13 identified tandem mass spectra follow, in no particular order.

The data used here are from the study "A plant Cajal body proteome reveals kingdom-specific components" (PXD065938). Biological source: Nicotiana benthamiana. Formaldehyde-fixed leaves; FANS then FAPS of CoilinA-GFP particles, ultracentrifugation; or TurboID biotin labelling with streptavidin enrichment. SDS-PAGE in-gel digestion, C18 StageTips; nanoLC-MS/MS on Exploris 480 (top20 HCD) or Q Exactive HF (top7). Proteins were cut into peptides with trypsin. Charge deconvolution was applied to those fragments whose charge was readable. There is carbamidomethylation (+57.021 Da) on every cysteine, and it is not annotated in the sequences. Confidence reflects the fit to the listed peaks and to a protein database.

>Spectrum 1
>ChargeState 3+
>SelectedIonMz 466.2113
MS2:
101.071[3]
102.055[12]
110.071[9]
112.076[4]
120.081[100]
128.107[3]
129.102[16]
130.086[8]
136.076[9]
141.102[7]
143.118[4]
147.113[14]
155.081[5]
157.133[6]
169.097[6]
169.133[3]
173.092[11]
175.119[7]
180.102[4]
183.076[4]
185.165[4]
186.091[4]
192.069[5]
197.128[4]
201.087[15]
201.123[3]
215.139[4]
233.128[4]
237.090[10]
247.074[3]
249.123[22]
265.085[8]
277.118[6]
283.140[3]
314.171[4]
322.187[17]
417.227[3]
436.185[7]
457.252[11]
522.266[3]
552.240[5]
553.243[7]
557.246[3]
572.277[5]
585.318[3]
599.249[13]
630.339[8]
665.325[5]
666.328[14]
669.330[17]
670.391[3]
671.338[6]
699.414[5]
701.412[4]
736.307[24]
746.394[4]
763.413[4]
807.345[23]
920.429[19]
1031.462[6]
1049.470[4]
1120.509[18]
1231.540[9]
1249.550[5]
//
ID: FEAELAHYCEK
ID confidence: 0.99
Annotation:
imm E	102.055
imm H	110.071
imm F	120.081
y1-H2O	129.102
y1-NH3	130.086
imm Y	136.076
y1	147.113
int. EA-CO	173.092
int. EA-H2O	183.076
int. EA	201.087
a2	249.123
b2	277.118
int. AEL	314.171
int. LAH	322.187
y3	436.185
b5-H2O	572.277
y4	599.249
y5	736.307
y6	807.345
y7	920.429
y8-H2O	1031.462
y8	1049.470
y9	1120.509
y10-H2O	1231.540
y10	1249.550

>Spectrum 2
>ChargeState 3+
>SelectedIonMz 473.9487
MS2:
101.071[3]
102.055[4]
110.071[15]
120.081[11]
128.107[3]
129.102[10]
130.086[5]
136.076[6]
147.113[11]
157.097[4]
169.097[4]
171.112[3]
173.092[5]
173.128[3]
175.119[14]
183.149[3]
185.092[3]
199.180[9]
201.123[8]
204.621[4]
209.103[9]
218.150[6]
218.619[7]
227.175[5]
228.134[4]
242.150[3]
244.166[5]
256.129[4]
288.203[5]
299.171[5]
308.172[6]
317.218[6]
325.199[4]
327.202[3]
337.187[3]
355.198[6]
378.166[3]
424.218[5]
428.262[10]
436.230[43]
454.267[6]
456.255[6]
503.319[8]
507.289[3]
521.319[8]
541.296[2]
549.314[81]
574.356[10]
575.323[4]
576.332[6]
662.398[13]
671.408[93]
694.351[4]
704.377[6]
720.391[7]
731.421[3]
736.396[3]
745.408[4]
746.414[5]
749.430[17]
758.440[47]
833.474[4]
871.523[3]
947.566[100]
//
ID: HAVQLLSPASVVAK
ID confidence: 0.99
Annotation:
imm Q	101.071
imm H	110.071
y1-H2O	129.102
y1-NH3	130.086
y1	147.113
int. SP-CO	157.097
int. PA	169.097
int. AV	171.112
int. SP	185.092
int. LL-CO	199.180
y2-NH3	201.123
b2	209.103
y2	218.150
b4 2+	218.619
int. LL	227.175
int. VQ	228.134
int. QL	242.150
int. SPA	256.129
int. AVQ	299.171
b3	308.172
y3	317.218
y7-H2O 2+	327.202
int. PASV	355.198
y13 3+	428.262
b4	436.230
int. PASVV	454.267
y5	503.319
a5	521.319
b5	549.314
y6	574.356
b6	662.398
y7	671.408
b7-H2O	731.421
b7	749.430
y8	758.440
y9	871.523

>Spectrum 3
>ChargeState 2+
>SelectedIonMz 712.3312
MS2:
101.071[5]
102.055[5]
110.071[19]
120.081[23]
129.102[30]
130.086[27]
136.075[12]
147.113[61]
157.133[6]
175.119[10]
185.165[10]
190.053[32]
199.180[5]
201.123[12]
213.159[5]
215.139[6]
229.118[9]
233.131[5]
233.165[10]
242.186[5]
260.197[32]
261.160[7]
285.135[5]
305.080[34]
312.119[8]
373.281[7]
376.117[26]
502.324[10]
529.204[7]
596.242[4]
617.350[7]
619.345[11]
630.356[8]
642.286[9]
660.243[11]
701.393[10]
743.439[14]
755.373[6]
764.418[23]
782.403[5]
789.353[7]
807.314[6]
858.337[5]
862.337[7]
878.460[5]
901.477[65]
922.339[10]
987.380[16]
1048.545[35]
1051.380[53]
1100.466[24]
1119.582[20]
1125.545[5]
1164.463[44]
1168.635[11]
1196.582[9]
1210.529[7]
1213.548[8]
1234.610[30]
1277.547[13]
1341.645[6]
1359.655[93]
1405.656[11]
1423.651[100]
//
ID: (ac)-M(ox)DAFHFDEIIK
ID confidence: 0.99
Annotation:
imm E	102.055
imm H	110.071
imm F	120.081
y1-H2O	129.102
y1-NH3	130.086
y1	147.113
b1	190.053
y2-H2O	242.186
y2	260.197
int. FH	285.135
b2	305.080
b3-CH4SO	312.119
y3	373.281
b3	376.117
y4	502.324
int. HFDE	529.204
b5-CH4SO	596.242
y5	617.350
b5	660.243
y6	764.418
b6	807.314
b7-CH4SO	858.337
y7	901.477
b7	922.339
b8-CH4SO	987.380
y8	1048.545
b8	1051.380
b9-CH4SO	1100.466
y9	1119.582
b9	1164.463
b10-CH4SO	1213.548
y10	1234.610
b10	1277.547
parent	1423.651

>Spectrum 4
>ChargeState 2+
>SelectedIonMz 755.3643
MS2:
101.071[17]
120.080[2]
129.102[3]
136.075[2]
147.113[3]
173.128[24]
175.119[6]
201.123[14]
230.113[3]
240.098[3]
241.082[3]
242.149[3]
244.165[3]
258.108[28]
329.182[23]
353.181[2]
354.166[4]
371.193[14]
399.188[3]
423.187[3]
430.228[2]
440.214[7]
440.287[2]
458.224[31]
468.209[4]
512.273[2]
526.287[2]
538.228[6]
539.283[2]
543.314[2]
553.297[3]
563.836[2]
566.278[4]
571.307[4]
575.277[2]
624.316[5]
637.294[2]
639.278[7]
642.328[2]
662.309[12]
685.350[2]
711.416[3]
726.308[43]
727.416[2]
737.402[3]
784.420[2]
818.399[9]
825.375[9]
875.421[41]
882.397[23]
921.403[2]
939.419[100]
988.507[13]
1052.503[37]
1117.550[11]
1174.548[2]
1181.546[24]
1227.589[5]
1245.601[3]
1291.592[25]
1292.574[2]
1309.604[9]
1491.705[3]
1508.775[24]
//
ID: SIQELGGVSTSM(ox)ER
ID confidence: 0.99
Annotation:
imm Q	101.071
a2	173.128
y1	175.119
b2	201.123
int. QE-CO	230.113
int. QE-H2O	240.098
int. IQ	242.149
int. QE	258.108
b3	329.182
int. IQE-H2O	353.181
int. IQE	371.193
a4	430.228
b4-H2O	440.214
b4	458.224
y4	538.228
a5	543.314
b5-H2O	553.297
b5	571.307
y5-CH4SO	575.277
y5	639.278
y6-CH4SO	662.309
b7	685.350
y6	726.308
b8	784.420
y8-CH4SO	818.399
y7	825.375
y9-CH4SO	875.421
y8	882.397
y9-H2O	921.403
y9	939.419
y10-CH4SO	988.507
y10	1052.503
y11-CH4SO	1117.550
y11	1181.546
y12-CH4SO	1245.601
y12-H2O	1291.592
y12-NH3	1292.574
y12	1309.604

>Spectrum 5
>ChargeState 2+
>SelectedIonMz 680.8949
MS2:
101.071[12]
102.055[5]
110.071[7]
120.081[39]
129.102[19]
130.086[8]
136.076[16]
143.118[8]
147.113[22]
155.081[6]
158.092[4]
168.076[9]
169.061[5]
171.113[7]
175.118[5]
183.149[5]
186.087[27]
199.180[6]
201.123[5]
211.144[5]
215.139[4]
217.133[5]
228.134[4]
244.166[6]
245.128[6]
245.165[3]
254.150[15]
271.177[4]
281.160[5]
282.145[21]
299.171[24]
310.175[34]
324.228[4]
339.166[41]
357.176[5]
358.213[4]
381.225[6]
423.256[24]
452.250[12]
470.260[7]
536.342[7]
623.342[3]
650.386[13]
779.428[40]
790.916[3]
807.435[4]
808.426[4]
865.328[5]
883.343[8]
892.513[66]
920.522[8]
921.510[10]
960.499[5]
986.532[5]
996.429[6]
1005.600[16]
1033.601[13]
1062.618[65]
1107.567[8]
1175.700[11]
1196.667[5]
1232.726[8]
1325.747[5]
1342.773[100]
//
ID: QGIGLLENLLYK
ID confidence: 0.99
Annotation:
a1	101.071
imm E	102.055
y1-H2O	129.102
y1-NH3	130.086
imm Y	136.076
int. GI-CO	143.118
y1	147.113
a2	158.092
b2-H2O	168.076
b2-NH3	169.061
int. GI	171.113
b2	186.087
int. NL	228.134
a3	271.177
b3-H2O	281.160
b3-NH3	282.145
b3	299.171
y2	310.175
b4-NH3	339.166
int. LEN	357.176
y3	423.256
b5-NH3	452.250
int. LLEN	470.260
y4	536.342
y5	650.386
y6	779.428
b8-H2O	807.435
b8-NH3	808.426
y7	892.513
b9-H2O	920.522
b9-NH3	921.510
y8	1005.600
b10-H2O	1033.601
y9	1062.618
y10	1175.700
b11-H2O	1196.667
y11	1232.726

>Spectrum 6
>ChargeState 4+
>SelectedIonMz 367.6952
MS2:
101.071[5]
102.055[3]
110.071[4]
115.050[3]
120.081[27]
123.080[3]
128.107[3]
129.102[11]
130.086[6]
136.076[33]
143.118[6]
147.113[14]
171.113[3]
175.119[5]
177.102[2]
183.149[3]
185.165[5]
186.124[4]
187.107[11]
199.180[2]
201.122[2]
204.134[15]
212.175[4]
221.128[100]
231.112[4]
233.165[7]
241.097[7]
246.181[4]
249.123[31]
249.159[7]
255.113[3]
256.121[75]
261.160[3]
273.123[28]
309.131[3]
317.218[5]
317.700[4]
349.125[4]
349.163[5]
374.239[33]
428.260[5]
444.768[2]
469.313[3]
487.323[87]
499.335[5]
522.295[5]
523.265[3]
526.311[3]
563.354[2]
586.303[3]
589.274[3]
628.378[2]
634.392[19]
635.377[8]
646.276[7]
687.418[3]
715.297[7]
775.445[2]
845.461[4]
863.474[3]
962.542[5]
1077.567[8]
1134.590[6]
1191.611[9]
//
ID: YLGGDVEHTHLVK
ID confidence: 0.90
Annotation:
imm E	102.055
imm H	110.071
y1-H2O	129.102
y1-NH3	130.086
imm Y	136.076
y1	147.113
y2	246.181
a2	249.159
y7-H2O	845.461
y7	863.474
y8	962.542
y9	1077.567
y10	1134.590
y11	1191.611

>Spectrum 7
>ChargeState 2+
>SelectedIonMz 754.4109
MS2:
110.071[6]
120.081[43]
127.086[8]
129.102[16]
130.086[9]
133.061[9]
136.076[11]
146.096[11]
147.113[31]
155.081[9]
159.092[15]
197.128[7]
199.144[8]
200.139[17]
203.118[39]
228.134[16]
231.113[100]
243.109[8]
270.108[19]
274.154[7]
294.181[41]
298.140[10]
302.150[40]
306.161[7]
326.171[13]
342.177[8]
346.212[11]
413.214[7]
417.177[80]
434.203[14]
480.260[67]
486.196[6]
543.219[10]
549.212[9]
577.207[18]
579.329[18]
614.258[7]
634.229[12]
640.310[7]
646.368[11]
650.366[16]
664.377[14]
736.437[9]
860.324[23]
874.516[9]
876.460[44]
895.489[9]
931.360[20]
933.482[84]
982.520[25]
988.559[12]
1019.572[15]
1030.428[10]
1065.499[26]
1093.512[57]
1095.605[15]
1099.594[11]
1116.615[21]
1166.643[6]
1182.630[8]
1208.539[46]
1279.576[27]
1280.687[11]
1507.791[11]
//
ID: NLNALSGLIQSYSK
ID confidence: 0.90
Annotation:
y1-H2O	129.102
y1-NH3	130.086
imm Y	136.076
y1	147.113
a2	200.139
b2	228.134
b3	342.177
b4	413.214
y8	895.489
y9	982.520
y10	1095.605
y11	1166.643
y12	1280.687

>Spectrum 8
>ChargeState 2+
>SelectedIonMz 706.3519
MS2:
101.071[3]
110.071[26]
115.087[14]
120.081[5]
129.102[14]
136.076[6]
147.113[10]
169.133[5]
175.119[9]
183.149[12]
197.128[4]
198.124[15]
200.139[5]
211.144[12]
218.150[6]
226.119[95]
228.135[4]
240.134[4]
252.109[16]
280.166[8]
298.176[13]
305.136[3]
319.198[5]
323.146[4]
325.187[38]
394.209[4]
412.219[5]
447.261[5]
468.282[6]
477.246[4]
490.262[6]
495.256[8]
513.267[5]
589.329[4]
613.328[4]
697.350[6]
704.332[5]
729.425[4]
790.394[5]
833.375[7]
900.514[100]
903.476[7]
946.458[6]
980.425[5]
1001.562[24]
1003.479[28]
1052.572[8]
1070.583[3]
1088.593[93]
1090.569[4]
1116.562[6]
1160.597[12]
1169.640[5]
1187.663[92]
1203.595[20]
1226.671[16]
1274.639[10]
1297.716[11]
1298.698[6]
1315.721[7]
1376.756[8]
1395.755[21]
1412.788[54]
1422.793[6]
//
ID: HNAWLNDELTAK
ID confidence: 0.90
Annotation:
imm H	110.071
y1-H2O	129.102
y1	147.113
y2-H2O	200.139
y2	218.150
b2	252.109
b3-H2O	305.136
y3	319.198
b3	323.146
parent-H2O 2+	697.350
y7	790.394
b7-H2O	833.375
y8	903.476
b8	980.425
y10	1160.597
y11	1274.639

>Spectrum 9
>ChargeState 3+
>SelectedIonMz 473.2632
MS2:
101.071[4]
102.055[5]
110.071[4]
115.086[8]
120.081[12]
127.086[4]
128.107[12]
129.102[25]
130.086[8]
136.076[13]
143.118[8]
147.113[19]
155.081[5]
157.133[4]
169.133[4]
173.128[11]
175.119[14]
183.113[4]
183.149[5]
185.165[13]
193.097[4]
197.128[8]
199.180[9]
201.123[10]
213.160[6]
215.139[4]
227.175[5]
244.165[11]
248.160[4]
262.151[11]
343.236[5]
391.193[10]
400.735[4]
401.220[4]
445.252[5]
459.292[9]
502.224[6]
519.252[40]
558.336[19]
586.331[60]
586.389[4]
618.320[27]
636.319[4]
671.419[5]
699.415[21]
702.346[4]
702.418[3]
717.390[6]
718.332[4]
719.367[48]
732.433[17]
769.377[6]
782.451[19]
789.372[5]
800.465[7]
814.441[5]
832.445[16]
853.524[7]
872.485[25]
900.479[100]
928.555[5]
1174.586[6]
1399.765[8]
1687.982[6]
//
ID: RTSGAILTVQESR
ID confidence: 0.99
Annotation:
imm Q	101.071
imm E	102.055
y1	175.119
b4-NH3 2+	193.097
y2	262.151
y3	391.193
b8 2+	400.735
y4-NH3	502.224
y4	519.252
a6	558.336
b6	586.331
y5	618.320
a7	671.419
b7	699.415
y6-NH3	702.346
y6	719.367
b8-H2O	782.451
b8	800.465
y7-H2O	814.441
y7	832.445

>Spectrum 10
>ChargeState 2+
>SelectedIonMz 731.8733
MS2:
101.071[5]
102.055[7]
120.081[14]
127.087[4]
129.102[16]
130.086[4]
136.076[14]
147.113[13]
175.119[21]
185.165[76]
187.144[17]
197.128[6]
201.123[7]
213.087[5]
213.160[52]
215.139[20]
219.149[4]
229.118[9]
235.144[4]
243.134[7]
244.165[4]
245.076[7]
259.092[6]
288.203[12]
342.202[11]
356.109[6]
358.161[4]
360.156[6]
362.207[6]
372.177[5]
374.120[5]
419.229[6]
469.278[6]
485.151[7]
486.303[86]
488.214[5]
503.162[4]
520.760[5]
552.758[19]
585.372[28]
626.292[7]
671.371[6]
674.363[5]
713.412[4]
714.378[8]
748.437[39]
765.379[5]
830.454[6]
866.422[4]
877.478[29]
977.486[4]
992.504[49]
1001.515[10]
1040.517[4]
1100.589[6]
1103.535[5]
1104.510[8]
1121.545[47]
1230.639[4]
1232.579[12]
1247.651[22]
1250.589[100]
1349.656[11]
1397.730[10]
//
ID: IVEEDEYVPTIR
ID confidence: 0.99
Annotation:
imm E	102.055
imm Y	136.076
y1	175.119
a2	185.165
int. TI-CO	187.144
int. VP	197.128
int. VE-CO	201.123
b2	213.160
int. TI	215.139
int. VE	229.118
int. ED	245.076
int. EE	259.092
y2	288.203
b3	342.202
int. EED-H2O	356.109
int. VEE	358.161
int. EED	374.120
y4-NH3	469.278
y4	486.303
int. EEDE	503.162
y9-NH3 2+	552.758
y5	585.372
y6	748.437
y7	877.478
y8	992.504
y9-H2O	1103.535
y9-NH3	1104.510
y9	1121.545
y10-H2O	1232.579
y10	1250.589
y11	1349.656

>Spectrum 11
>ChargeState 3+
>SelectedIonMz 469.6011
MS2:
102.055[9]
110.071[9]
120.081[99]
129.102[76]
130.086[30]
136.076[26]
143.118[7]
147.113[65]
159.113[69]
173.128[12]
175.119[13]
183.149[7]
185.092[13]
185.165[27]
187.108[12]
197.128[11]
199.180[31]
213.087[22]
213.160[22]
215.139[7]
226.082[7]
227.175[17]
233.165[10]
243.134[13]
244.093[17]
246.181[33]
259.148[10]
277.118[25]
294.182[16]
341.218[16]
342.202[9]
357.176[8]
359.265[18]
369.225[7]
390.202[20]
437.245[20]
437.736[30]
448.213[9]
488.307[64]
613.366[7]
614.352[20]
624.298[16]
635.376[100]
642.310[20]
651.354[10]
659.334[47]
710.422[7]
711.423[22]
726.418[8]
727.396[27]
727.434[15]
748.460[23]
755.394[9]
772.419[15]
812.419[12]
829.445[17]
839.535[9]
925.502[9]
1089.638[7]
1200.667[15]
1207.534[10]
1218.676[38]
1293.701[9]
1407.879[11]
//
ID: LKSDTNLFEIVK
ID confidence: 0.99
Annotation:
imm E	102.055
imm F	120.081
y1-H2O	129.102
y1-NH3	130.086
y1	147.113
y2	246.181
int. EIV	342.202
y3	359.265
int. LFE	390.202
y4	488.307
y5	635.376
b6-NH3	642.310
b6	659.334
y6	748.460
b7-NH3	755.394
b7	772.419
y11	1293.701

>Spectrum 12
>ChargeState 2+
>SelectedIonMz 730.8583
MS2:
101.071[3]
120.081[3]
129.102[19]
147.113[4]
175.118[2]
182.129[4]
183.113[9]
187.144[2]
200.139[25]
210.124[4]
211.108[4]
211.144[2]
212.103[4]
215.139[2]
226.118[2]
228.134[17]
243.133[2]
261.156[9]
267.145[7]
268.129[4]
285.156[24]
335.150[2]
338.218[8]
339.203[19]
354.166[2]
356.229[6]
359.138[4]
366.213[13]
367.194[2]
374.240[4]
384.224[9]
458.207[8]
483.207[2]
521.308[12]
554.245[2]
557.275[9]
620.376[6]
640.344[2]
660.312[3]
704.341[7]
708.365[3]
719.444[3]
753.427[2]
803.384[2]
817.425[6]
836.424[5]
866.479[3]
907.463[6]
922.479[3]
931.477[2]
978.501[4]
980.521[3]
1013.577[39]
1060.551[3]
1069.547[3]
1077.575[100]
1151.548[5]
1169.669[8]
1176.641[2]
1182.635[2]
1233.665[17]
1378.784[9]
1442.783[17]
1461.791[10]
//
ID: (pyro)-QELEAAQYELQR
ID confidence: 0.90
Annotation:
imm Q	101.071
y1	175.118
b3	354.166
b4	483.207
b5	554.245
y5	708.365
y6	836.424
y7	907.463
y8	978.501

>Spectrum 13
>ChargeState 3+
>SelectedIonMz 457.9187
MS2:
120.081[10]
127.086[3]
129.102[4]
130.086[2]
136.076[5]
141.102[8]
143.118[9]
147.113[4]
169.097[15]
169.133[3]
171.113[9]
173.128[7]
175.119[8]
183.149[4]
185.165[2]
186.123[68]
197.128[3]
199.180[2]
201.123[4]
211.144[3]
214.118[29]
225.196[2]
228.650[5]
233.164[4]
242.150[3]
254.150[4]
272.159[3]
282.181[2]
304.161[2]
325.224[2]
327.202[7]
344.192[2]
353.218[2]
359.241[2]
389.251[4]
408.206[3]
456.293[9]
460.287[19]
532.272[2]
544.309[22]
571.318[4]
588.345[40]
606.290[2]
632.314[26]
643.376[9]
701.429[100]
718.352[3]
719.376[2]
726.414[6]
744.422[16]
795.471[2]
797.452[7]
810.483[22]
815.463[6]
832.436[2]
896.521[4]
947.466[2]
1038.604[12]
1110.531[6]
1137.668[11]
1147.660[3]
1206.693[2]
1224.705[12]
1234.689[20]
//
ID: M(ox)SVSRPELPLAR
ID confidence: 0.90
Annotation:
y1	175.119
y4 2+	228.650
y3	359.241
y4	456.293
y7	795.471
y9	1038.604
y10	1137.668
y11-H2O	1206.693
y11	1224.705